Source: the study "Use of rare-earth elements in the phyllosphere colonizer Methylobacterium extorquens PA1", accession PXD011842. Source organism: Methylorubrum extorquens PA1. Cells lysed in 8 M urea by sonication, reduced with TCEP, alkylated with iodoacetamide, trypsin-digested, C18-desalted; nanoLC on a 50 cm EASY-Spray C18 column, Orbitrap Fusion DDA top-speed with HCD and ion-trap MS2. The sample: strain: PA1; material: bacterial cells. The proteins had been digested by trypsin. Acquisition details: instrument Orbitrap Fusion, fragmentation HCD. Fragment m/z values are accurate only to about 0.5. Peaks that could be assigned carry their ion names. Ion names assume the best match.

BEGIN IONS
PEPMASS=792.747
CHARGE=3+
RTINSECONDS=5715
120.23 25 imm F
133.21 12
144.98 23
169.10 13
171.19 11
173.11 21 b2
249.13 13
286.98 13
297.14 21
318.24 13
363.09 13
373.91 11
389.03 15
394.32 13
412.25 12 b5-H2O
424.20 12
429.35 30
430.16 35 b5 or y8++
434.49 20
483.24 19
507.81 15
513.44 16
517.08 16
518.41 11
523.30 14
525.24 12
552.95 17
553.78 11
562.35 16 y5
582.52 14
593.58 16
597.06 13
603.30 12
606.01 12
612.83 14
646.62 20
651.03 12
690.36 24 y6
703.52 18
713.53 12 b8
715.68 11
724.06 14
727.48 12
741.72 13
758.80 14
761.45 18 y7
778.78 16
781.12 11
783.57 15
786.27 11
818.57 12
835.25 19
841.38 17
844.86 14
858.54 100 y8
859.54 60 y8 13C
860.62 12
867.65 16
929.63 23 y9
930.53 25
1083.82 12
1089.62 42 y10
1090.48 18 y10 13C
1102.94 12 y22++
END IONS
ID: TAASVVALTAFAALC(cam)APAQAQDTK, 0.90
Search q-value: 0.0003
Source protein: Methanol oxidation system protein MoxJ (BK022_08930, A0A1S1P6J6)
Protein positions: 10-33
Organism: Methylorubrum extorquens
Measured neutral mass: 2375.219 Da
Order not fixed by the main ion series: T1-A2, A3-L8, T9-L14, A20-K24